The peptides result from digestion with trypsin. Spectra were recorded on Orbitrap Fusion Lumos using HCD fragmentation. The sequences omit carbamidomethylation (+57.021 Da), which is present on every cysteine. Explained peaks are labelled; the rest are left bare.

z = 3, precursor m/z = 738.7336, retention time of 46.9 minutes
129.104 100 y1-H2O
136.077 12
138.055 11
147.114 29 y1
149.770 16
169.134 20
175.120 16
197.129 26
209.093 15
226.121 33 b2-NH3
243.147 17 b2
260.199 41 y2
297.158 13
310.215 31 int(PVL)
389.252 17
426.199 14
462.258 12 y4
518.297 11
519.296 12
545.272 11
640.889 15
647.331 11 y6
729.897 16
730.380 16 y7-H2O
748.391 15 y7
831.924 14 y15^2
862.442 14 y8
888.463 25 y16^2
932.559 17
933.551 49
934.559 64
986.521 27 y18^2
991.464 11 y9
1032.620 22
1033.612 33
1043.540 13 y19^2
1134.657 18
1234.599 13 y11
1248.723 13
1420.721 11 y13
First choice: KNPVLLQ(deam)SVDKENTNASDLK - strong, 95%
Formula: C94H160N26O35
Theoretical neutral mass: 2213.1539 Da
Error: +11.3 ppm
Matched intensity: 50%
Bond coverage: 13 of 19
Neutral mass: 2213.179 Da